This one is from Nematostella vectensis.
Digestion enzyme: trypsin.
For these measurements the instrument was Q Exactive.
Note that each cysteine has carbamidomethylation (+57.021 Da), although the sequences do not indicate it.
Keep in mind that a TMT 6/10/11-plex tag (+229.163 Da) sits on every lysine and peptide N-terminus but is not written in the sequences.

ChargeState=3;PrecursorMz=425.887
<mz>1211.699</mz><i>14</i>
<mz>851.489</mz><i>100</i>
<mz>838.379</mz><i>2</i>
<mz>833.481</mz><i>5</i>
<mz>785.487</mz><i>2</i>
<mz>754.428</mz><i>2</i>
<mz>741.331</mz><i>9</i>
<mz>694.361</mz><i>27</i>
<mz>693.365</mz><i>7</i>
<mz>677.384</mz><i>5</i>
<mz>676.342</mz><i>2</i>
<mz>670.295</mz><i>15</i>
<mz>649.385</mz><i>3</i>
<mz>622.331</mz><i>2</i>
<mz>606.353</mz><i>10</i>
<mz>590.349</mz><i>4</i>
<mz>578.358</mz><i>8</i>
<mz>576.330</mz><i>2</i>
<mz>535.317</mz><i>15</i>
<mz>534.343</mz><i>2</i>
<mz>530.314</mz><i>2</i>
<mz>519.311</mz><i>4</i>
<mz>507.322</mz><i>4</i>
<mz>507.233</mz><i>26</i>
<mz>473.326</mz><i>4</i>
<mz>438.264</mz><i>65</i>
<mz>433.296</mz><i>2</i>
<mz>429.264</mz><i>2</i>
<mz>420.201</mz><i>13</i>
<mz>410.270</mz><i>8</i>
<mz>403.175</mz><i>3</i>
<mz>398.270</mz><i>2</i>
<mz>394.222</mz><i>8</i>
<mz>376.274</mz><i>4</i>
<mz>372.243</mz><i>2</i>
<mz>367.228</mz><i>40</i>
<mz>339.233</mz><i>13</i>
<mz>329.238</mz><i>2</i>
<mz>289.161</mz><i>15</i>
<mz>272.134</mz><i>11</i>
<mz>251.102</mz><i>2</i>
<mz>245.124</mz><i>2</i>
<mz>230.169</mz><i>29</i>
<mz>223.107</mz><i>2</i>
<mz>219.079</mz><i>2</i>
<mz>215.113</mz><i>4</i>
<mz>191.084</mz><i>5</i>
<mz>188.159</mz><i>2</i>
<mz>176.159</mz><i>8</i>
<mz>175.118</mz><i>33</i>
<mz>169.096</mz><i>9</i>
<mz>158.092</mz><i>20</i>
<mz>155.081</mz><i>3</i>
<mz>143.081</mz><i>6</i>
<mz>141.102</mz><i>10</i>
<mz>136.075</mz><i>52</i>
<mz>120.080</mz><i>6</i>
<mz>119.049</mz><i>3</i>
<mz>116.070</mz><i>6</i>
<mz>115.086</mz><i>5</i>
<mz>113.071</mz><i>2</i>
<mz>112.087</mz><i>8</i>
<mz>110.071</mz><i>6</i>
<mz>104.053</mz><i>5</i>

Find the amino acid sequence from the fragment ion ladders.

With m/z 425.887 and charge 3+, the precursor has a neutral mass of 1274.639 Da.

y fragments, read from the C-terminus, starting with one water and one proton (19.018):
y1 175.118: +156.100 = R
y 289.161: +114.043 = possibly N, or G + G
y 420.201: +131.040 = M
y 507.233: +87.032 = S
y 670.295: +163.062 = Y
y 741.331: +71.036 = A
y 838.379: +97.048 = P
Gap between the last y ion and the whole peptide (MH+): 437.27 = a gap that may be A + H, after taking off the terminal +229.16 (this step gives no order)

b series, read from the N-terminus, starting from a proton (1.007):
b1 367.228: +366.221 = H with the terminal +229.16
b2 438.264: +71.036 = A
b3 535.317: +97.053 = P
b4 606.353: +71.036 = A

What the steps support is HAPAYSM<gap 114.043>R; they leave the rest open.

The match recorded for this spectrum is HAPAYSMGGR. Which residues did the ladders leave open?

114.043 Da is GG, whose residues add up to 114.043.
Total: 1274.639 Da calculated, 1274.639 Da from the precursor.

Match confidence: 99%
Annotation:
| m/z | ion |
|---|---|
| 104.053 | Imm-M |
| 110.071 | Imm-H |
| 112.087 | Imm-R-NH3 |
| 136.075 | Imm-Y |
| 141.102 | AP-CO internal |
| 158.092 | y1-NH3 |
| 169.096 | AP internal |
| 175.118 | y1 |
| 191.084 | SM-CO internal |
| 215.113 | y2-NH3 |
| 219.079 | SM internal |
| 223.107 | YS-CO internal |
| 230.169 | intact tag |
| 251.102 | YS internal |
| 272.134 | y3-NH3 |
| 289.161 | y3 |
| 339.233 | a1 |
| 367.228 | b1 |
| 403.175 | y4-NH3 |
| 410.270 | a2 |
| 420.201 | y4 |
| 438.264 | b2 |
| 507.233 | y5 |
| 507.322 | a3 |
| 535.317 | b3 |
| 578.358 | a4 |
| 606.353 | b4 |
| 670.295 | y6 |
| 741.331 | y7 |
| 838.379 | y8 |